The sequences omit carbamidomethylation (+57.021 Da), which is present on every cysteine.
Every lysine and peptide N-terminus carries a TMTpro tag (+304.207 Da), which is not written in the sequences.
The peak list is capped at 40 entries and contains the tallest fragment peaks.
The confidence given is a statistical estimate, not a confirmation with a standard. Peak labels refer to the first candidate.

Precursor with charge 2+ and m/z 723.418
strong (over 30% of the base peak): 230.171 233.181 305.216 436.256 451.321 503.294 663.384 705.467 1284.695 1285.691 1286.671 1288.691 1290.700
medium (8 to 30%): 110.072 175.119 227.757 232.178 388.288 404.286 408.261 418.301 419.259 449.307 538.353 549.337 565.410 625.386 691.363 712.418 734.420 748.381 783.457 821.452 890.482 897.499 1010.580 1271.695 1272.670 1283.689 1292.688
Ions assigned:
tag ion: 305.216
a1: 408.261
b1: 436.256
y1: 451.321
y2: 538.353
b2: 549.337
y3: 625.386
b3: 663.384
y4: 712.418
b4: 734.420
y5: 783.457
b5: 821.452
b6-H2O: 890.482
y6: 897.499
y7: 1010.580
Interpretation: MLNASSSK
Confidence: 0.99
PTMs: only the fixed ones
Theoretical neutral mass: 1444.8205 Da
Explained intensity: 37%
Backbone bonds with an ion: 7 of 7
Species: Homo sapiens
Precursor neutral mass: 1444.821 Da
Order not shown by the fragments: none

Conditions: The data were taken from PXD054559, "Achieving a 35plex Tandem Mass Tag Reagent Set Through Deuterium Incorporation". Sample source (organism): Homo sapiens. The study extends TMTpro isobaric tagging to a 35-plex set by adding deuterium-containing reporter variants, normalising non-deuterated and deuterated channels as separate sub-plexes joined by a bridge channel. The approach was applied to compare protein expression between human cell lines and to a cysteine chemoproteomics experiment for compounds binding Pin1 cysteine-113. The sample: material: cells. The protease used was trypsin. Fragmentation was carried out by HCD.